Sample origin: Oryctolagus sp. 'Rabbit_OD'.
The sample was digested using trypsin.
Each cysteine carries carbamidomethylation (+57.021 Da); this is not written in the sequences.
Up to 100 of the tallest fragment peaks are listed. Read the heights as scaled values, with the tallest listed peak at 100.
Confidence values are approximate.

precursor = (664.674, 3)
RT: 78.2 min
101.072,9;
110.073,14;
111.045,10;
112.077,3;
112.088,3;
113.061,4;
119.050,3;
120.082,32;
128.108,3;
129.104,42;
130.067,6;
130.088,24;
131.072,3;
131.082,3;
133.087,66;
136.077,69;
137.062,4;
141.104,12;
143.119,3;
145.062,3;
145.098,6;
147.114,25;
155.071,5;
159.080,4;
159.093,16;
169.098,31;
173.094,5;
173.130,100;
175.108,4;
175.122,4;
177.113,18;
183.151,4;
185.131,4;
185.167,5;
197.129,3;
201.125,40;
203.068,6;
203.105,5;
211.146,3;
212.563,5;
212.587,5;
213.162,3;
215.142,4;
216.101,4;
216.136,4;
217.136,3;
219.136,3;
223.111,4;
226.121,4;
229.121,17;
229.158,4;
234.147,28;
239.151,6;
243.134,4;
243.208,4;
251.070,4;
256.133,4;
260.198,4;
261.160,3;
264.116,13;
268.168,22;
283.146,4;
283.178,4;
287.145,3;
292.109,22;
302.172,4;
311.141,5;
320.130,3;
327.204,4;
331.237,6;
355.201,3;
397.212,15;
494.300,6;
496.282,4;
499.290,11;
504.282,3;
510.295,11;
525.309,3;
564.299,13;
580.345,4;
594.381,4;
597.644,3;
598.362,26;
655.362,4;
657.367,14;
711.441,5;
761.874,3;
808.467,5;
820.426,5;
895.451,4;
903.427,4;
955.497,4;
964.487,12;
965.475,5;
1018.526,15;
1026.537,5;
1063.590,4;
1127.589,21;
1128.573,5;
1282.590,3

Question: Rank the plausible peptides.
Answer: KTTPAVLDSDGSYFLYSK
Confidence in the match: 0.99

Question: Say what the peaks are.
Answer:
- 136.077: imm(Y)
- 129.104: y(1)-18
- 120.082: imm(F)
- 234.147: y(2)
- 598.362: b(6)
- 147.114: y(1)
- 130.088: y(1)-17
- 268.168: internal PAV
- 397.212: y(3)
- 657.367: y(5)
- 964.487: y(8)
- 499.290: b(5)
- 510.295: y(4)
- 820.426: y(6)
- 808.467: b(8)-18
- 711.441: b(7)
- 496.282: internal PAVLD
- 216.136: y(2)-18
- 580.345: b(6)-18

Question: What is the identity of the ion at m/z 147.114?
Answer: The peak at m/z 147.114 belongs to y(1), i.e. the last residue (K), charge 1+.

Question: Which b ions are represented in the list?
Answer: b5, b6 and b7.

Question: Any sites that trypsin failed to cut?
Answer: Count: 1. Location: after K1.

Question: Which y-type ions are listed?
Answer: y1, y2, y3, y4, y5, y6 and y8.